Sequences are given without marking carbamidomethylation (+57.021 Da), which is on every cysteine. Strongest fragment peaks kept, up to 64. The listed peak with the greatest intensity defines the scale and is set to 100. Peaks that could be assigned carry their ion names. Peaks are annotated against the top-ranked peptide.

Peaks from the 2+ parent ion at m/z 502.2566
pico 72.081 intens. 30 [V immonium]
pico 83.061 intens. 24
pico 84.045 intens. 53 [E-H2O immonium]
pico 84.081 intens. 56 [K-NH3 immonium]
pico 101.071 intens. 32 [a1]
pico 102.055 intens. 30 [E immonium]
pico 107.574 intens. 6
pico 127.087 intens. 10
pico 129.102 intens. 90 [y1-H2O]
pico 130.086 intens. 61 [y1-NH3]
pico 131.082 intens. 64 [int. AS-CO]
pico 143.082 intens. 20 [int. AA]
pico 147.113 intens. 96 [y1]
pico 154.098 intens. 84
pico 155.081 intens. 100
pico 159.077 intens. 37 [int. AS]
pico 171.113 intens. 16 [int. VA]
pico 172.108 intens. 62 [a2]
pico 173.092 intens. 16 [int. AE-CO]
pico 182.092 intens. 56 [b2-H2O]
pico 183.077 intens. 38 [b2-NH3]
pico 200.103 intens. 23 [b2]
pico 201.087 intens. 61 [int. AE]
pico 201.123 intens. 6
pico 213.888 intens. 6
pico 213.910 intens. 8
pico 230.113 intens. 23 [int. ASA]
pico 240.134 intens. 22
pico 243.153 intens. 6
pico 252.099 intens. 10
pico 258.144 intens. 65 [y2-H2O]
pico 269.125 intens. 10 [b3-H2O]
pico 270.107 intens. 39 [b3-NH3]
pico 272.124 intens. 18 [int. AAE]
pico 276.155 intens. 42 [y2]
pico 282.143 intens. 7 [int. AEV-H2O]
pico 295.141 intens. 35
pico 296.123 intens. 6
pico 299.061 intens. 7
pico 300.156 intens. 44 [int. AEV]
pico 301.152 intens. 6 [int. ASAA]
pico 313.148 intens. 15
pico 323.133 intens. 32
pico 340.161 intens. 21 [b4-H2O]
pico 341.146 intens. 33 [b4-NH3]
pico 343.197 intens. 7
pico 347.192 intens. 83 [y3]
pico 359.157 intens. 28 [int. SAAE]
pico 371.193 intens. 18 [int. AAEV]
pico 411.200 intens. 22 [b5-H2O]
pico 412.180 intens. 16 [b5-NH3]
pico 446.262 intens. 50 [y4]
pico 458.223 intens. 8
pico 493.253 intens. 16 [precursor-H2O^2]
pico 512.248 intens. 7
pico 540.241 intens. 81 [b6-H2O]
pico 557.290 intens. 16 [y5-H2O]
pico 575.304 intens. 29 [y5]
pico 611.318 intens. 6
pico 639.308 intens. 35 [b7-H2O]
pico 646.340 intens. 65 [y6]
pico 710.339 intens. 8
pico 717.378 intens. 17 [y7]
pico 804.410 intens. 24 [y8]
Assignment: QASAAEVAEK
Reliability: almost certain
Other contenders: none close
Elemental formula: C41H70N12O17
Matched intensity: 80%
Bonds covered: 8 of 9
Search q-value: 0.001
Protein: Probable fructose-bisphosphate aldolase class 1 (HYPDE_35828, N0B989)
Position in protein: 237-246
Measured neutral mass: 1002.499 Da

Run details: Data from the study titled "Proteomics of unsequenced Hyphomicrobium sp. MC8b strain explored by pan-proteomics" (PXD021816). The sample was taken from Hyphomicrobium sp. MC8b. Experimental condition: strain: MC8b; material: cells; medium: mineral minimal medium; time: exponential phase; genome: PRJEB40967. Proteins were digested with trypsin. Acquisition instrument: Q Exactive HF.